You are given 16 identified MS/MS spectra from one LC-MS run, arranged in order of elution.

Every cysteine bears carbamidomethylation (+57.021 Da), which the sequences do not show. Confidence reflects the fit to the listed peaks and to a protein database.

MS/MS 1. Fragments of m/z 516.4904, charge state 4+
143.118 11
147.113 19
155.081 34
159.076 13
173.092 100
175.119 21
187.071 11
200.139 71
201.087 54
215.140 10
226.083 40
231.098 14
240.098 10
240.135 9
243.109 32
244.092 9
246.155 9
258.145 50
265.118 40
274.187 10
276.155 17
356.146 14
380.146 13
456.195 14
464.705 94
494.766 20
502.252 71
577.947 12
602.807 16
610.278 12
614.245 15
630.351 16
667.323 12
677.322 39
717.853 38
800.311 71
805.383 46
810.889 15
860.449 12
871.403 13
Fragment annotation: 147.11 is y1 | 276.16 is y2 | 502.25 is y4 | 630.35 is y5 | 860.45 is y7 | 494.77 is y8^2 | 602.81 is y10^2 | 667.32 is y11^2 | 717.85 is y12^2 | 810.89 is y14^2 | 201.09 is b2 | 258.15 is y2-H2O | 173.09 is a2 | 356.15 is internal-PEE
Peptide call: AENQGETESEKTEKPEEK [very high]
Modifications: none; Theoretical neutral mass: 2061.9338 Da; Neutral mass: 2061.932 Da; Order not shown by the fragments: A1-E2, N3-Q4, G5-E6, S9-E10, T12-E13, P15-E16

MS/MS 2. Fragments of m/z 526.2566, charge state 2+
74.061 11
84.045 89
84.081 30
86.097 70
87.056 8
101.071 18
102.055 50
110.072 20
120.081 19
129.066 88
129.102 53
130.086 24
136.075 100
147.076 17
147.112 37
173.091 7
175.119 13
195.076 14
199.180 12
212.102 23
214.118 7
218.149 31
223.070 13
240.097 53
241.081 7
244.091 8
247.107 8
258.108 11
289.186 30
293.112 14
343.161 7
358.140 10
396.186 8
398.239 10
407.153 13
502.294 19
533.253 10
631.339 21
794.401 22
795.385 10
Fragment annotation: 147.11 is y1 | 218.15 is y2 | 289.19 is y3 | 502.29 is y5 | 631.34 is y6 | 794.40 is y7 | 258.11 is b2 | 129.10 is y1-H2O | 130.09 is y1-NH3 | 240.10 is b2-H2O | 241.08 is b2-NH3 | 102.06 is a1 | 343.16 is internal-ENV | 407.15 is internal-YEN | 84.05 is E-H2O immonium | 84.08 is K-NH3 immonium | 87.06 is N immonium | 101.07 is Q immonium | 136.08 is Y immonium
Peptide call: EQYENVAAK [very high]
Modifications: none; Theoretical neutral mass: 1050.4982 Da; Neutral mass: 1050.499 Da; Order not shown by the fragments: E1-Q2, N5-V6

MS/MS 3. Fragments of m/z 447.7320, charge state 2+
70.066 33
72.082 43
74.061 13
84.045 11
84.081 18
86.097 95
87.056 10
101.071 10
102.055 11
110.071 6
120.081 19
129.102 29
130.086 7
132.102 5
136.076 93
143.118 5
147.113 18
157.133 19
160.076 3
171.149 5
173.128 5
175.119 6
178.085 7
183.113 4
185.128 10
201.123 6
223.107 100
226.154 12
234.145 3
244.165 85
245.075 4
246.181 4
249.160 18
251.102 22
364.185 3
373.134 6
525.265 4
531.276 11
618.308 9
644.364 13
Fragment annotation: 147.11 is y1 | 244.17 is y2 | 531.28 is y5 | 644.36 is y6 | 251.10 is b2 | 364.19 is b3 | 129.10 is y1-H2O | 130.09 is y1-NH3 | 226.15 is y2-H2O | 223.11 is a2 | 157.13 is internal-LA-CO | 185.13 is internal-LA | 70.07 is P immonium | 74.06 is T immonium | 84.08 is K-NH3 immonium | 86.10 is L/I immonium | 136.08 is Y immonium
Peptide call: SYLATDPK [very high]
Modifications: none; Theoretical neutral mass: 893.4494 Da; Neutral mass: 893.449 Da; Order not shown by the fragments: S1-Y2, A4-D6

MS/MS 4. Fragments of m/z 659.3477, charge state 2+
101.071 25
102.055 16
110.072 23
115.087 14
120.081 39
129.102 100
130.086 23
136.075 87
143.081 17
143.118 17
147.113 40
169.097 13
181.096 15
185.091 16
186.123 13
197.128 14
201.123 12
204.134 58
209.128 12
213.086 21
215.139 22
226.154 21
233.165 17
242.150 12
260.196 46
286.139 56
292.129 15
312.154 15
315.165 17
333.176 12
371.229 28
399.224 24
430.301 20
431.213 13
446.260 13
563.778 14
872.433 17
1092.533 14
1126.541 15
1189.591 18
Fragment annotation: 147.11 is y1 | 204.13 is y2 | 333.18 is y3 | 446.26 is y4 | 1092.53 is y10 | 1189.59 is y11 | 226.15 is b2 | 872.43 is b8 | 129.10 is y1-H2O | 130.09 is y1-NH3 | 186.12 is y2-H2O | 315.17 is y3-H2O | 209.13 is b2-NH3 | 286.14 is internal-PST | 102.06 is E immonium
Peptide call: KPSTTIEDIEGK [very high]
Modifications: none; Theoretical neutral mass: 1316.6824 Da; Neutral mass: 1316.681 Da; Order not shown by the fragments: S3-D8

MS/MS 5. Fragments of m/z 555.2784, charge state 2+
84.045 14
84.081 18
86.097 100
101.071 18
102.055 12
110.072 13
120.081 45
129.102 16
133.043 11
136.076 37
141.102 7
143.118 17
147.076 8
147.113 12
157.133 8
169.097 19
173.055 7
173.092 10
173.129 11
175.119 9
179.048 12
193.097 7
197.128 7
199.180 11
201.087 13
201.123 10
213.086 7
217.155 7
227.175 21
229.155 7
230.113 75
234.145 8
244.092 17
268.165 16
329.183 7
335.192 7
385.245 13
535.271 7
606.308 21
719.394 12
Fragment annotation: 147.11 is y1 | 234.15 is y2 | 335.19 is y3 | 535.27 is y5 | 606.31 is y6 | 719.39 is y7 | 173.06 is b2 | 244.09 is b3 | 129.10 is y1-H2O | 84.05 is E-H2O immonium | 84.08 is K-NH3 immonium | 86.10 is L/I immonium | 102.06 is E immonium | 120.08 is F immonium
Peptide call: GDAFIAAETSK [very high]
Modifications: none; Theoretical neutral mass: 1108.5401 Da; Neutral mass: 1108.542 Da; Order not shown by the fragments: G1-D2, A7-E8

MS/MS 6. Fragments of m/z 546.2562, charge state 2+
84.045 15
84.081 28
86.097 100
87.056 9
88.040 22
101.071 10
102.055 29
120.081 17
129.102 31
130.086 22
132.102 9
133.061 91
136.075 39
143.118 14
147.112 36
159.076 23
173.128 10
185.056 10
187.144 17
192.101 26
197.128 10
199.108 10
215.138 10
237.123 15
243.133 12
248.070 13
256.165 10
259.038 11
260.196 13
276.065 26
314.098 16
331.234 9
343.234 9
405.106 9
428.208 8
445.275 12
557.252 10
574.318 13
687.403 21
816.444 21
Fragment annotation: 147.11 is y1 | 260.20 is y2 | 331.23 is y3 | 445.28 is y4 | 574.32 is y5 | 687.40 is y6 | 816.44 is y7 | 276.07 is b2 | 405.11 is b3 | 129.10 is y1-H2O | 130.09 is y1-NH3 | 88.04 is a1 | 248.07 is a2 | 84.05 is E-H2O immonium | 84.08 is K-NH3 immonium | 86.10 is L/I immonium | 87.06 is N immonium | 102.06 is E immonium
Peptide call: DCELENAIK [very high]
Modifications: only the fixed ones; Theoretical neutral mass: 1090.4965 Da; Neutral mass: 1090.498 Da; Order not shown by the fragments: D1-C2

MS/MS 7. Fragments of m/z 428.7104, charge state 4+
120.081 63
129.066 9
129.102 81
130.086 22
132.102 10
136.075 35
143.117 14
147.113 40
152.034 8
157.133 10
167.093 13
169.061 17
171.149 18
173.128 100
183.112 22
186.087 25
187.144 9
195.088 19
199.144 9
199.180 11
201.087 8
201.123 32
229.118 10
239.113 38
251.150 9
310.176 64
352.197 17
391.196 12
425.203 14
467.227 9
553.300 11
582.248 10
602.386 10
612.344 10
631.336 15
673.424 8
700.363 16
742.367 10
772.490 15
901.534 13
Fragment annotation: 147.11 is y1 | 310.18 is y2 | 425.20 is y3 | 553.30 is y4 | 700.36 is y5 | 201.12 is b2 | 129.10 is y1-H2O | 130.09 is y1-NH3 | 183.11 is b2-H2O | 173.13 is a2 | 229.12 is internal-LD | 239.11 is internal-TH | 251.15 is internal-HL | 352.20 is internal-LTH | 391.20 is internal-FKD | 467.23 is internal-THLD | 120.08 is F immonium | 136.08 is Y immonium
Peptide call: SLTHLDDTEFKDYK [high]
Modifications: none; Theoretical neutral mass: 1710.8101 Da; Neutral mass: 1710.812 Da; Order not shown by the fragments: S1-L2, T3-E9

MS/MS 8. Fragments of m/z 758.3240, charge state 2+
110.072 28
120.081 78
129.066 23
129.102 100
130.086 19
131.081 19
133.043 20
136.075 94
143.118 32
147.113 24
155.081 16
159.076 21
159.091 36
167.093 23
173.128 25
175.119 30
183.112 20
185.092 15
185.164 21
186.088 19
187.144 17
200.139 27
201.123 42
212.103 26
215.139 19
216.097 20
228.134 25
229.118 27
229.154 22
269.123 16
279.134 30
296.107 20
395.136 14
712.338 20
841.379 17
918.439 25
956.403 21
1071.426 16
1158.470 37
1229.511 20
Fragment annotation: 175.12 is y1 | 712.34 is y5 | 841.38 is y6 | 956.40 is y7 | 1071.43 is y8 | 1158.47 is y9 | 1229.51 is y10 | 129.07 is b2 | 186.09 is b3 | 269.12 is b4-H2O | 120.08 is F immonium
Peptide call: GAGTASDDEFENFR [very high]
Modifications: none; Theoretical neutral mass: 1514.6274 Da; Neutral mass: 1514.633 Da; Order not shown by the fragments: G1-A2, F10-F13

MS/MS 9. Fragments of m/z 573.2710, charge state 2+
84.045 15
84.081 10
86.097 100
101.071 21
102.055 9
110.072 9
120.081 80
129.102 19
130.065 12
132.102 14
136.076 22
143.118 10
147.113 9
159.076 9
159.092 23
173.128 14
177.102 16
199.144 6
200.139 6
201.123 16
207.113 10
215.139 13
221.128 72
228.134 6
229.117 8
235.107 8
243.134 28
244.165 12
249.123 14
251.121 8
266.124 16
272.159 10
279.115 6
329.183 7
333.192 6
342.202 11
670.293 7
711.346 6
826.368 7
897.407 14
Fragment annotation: 147.11 is y1 | 333.19 is y2 | 711.35 is y6 | 826.37 is y7 | 897.41 is y8 | 249.12 is b2 | 129.10 is y1-H2O | 221.13 is a2 | 84.08 is K-NH3 immonium | 120.08 is F immonium | 159.09 is W immonium
Peptide call: TFADFSGSWK [high]
Modifications: none; Theoretical neutral mass: 1144.5189 Da; Neutral mass: 1144.527 Da; Order not shown by the fragments: T1-F2, F5-S8

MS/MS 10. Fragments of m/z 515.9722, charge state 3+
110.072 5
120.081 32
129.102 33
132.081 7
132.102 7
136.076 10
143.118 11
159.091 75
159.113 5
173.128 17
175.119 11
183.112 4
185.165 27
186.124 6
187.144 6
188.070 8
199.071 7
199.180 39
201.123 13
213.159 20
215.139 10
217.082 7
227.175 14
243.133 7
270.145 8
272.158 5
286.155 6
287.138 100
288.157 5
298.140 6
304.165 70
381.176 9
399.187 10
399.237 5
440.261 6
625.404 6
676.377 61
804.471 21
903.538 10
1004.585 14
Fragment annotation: 175.12 is y1 | 676.38 is y6 | 804.47 is y7 | 903.54 is y8 | 1004.59 is y9 | 227.18 is b2 | 199.18 is a2 | 270.15 is internal-SVT-H2O | 288.16 is internal-SVT | 120.08 is F immonium
Peptide call: ILESVTVKPSGLFR [high]
Modifications: none; Theoretical neutral mass: 1544.8926 Da; Neutral mass: 1544.895 Da; Order not shown by the fragments: E3-V5, P9-F13

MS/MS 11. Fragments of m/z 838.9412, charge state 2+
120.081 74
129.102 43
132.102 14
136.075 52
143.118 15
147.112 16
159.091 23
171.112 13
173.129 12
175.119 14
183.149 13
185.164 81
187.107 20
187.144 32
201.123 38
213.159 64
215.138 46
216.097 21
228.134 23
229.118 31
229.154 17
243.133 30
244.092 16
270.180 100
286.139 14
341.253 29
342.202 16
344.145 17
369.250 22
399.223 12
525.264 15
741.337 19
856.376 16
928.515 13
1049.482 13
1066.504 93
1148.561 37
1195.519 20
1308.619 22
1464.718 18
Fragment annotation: 147.11 is y1 | 525.26 is y4 | 741.34 is y6 | 856.38 is y7 | 1066.50 is y9 | 1308.62 is y11 | 1464.72 is y13 | 213.16 is b2 | 270.18 is b3 | 369.25 is b4 | 129.10 is y1-H2O | 1049.48 is y9-NH3 | 185.16 is a2 | 341.25 is a4 | 143.12 is internal-IG-CO | 171.11 is internal-IG | 201.12 is internal-LD-CO | 215.14 is internal-LE-CO | 216.10 is internal-EN-CO | 229.12 is internal-LD | 243.13 is internal-LE | 244.09 is internal-EN | 342.20 is internal-VLE | 399.22 is internal-GVLE | 136.08 is Y immonium
Peptide call: VIGVLEPLDSENYTK [very high]
Modifications: none; Theoretical neutral mass: 1675.8669 Da; Neutral mass: 1675.868 Da; Order not shown by the fragments: V1-I2, L5-E6, P7-L8, S10-E11, N12-T14

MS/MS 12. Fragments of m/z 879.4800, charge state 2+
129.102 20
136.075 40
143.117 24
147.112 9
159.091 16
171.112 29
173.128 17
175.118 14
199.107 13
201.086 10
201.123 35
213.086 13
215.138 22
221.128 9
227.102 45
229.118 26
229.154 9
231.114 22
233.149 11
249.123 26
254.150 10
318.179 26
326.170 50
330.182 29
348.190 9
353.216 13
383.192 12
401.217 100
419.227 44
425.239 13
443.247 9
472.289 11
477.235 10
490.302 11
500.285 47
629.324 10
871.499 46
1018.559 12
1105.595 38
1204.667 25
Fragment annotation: 175.12 is y1 | 871.50 is y8 | 1018.56 is y9 | 1105.60 is y10 | 1204.67 is y11 | 229.12 is b2 | 326.17 is b3 | 201.12 is a2 | 425.24 is internal-PEVV
Peptide call: VEPEVVSFPGQTVTLR [high]
Modifications: none; Theoretical neutral mass: 1756.9359 Da; Neutral mass: 1756.945 Da; Order not shown by the fragments: V1-E2, E4-V5, P9-L15

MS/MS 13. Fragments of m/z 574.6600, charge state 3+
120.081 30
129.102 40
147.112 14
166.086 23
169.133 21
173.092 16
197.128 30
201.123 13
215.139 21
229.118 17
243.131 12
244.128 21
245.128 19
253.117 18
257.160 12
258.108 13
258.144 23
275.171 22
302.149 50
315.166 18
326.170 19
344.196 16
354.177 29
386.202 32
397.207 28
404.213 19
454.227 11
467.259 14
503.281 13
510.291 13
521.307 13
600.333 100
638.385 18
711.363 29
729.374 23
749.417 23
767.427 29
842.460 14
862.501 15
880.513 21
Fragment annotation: 147.11 is y1 | 275.17 is y2 | 404.21 is y3 | 503.28 is y4 | 600.33 is y5 | 729.37 is y6 | 842.46 is y7 | 243.13 is b2 | 767.43 is b7 | 880.51 is b8 | 129.10 is y1-H2O | 257.16 is y2-H2O | 258.14 is y2-NH3 | 386.20 is y3-H2O | 711.36 is y6-H2O | 521.31 is b5-H2O | 749.42 is b7-H2O | 862.50 is b8-H2O | 215.14 is a2 | 169.13 is internal-PV-CO | 197.13 is internal-PV | 201.12 is internal-LD-CO | 229.12 is internal-LD | 258.11 is internal-EQ | 326.17 is internal-EPV | 397.21 is internal-PALD | 454.23 is internal-PVEQ | 510.29 is internal-PALDL
Peptide call: EIKPALDLLEPVEQK [very high]
Modifications: none; Theoretical neutral mass: 1720.9611 Da; Neutral mass: 1720.958 Da; Order not shown by the fragments: E1-I2, K3-D7

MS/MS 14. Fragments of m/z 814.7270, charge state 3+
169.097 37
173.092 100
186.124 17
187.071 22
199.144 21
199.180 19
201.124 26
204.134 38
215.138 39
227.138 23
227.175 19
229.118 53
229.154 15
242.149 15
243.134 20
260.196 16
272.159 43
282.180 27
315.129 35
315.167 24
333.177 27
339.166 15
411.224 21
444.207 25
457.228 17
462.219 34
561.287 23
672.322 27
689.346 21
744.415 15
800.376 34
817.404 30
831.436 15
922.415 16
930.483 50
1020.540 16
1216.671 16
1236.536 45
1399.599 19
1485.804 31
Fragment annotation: 204.13 is y2 | 333.18 is y3 | 462.22 is y4 | 561.29 is y5 | 689.35 is y6 | 817.40 is y7 | 930.48 is y8 | 187.07 is b2 | 315.13 is b3 | 444.21 is b8^2 | 1236.54 is b11 | 1399.60 is b12 | 186.12 is y2-H2O | 315.17 is y3-H2O | 672.32 is y6-NH3 | 800.38 is y7-NH3 | 199.18 is internal-IL-CO | 201.12 is internal-VE-CO | 227.18 is internal-IL | 229.12 is internal-VE | 242.15 is internal-LQ
Peptide call: DAQVDKTEFSDYILQQVEEGK [very high]
Modifications: none; Theoretical neutral mass: 2441.1598 Da; Neutral mass: 2441.159 Da; Order not shown by the fragments: D1-A2, V4-E8, F9-D11, G20-K21

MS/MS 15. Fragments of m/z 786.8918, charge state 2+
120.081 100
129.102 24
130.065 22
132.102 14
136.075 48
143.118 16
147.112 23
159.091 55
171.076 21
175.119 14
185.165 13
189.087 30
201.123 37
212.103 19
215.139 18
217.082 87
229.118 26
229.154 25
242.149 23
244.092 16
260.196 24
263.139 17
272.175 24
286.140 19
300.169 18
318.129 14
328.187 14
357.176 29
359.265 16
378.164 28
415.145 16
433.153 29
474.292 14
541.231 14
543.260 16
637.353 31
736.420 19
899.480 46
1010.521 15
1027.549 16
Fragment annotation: 147.11 is y1 | 260.20 is y2 | 359.27 is y3 | 474.29 is y4 | 637.35 is y5 | 736.42 is y6 | 899.48 is y7 | 1027.55 is y8 | 217.08 is b2 | 318.13 is b3 | 433.15 is b4 | 129.10 is y1-H2O | 1010.52 is y8-NH3 | 415.15 is b4-H2O | 189.09 is a2 | 201.12 is internal-DL-CO | 229.12 is internal-DL | 242.15 is internal-LQ | 263.14 is internal-YV | 328.19 is internal-DVL | 357.18 is internal-DLQ | 378.16 is internal-VYD | 541.23 is internal-YVYD | 136.08 is Y immonium
Peptide call: TDTDLQYVYDVLK [very high]
Modifications: none; Theoretical neutral mass: 1571.7719 Da; Neutral mass: 1571.769 Da; Order not shown by the fragments: T1-D2

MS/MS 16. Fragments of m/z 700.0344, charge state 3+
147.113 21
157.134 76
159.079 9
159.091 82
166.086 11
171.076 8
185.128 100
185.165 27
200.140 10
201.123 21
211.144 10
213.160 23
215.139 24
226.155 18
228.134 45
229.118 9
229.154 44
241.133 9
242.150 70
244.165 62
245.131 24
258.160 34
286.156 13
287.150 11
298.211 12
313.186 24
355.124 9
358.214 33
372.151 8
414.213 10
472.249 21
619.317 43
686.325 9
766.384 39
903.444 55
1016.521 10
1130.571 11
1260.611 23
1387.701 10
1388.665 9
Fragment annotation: 147.11 is y1 | 244.17 is y2 | 472.25 is y5 | 619.32 is y6 | 766.38 is y7 | 903.44 is y8 | 1016.52 is y9 | 1130.57 is y10 | 185.13 is b2 | 298.21 is b3 | 226.16 is y2-H2O | 157.13 is a2 | 200.14 is internal-VQ-CO | 228.13 is internal-VQ | 242.15 is internal-LQ | 258.16 is internal-WV-CO | 286.16 is internal-WV | 313.19 is internal-ALQ | 372.15 is internal-QEN | 414.21 is internal-QWV | 159.09 is W immonium
Peptide call: LALQWVQENIHFFGGNPK [very high]
Modifications: none; Theoretical neutral mass: 2097.0796 Da; Neutral mass: 2097.081 Da; Order not shown by the fragments: L1-A2, Q4-E8, G14-N16

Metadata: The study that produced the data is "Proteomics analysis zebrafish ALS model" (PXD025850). Sample: Danio rerio. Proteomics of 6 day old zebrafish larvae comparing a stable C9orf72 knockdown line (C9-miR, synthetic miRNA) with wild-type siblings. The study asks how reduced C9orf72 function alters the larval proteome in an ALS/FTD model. The sample: material: whole larvae; time: 6 days post fertilization. Enzyme: trypsin. For these measurements the instrument was Q Exactive.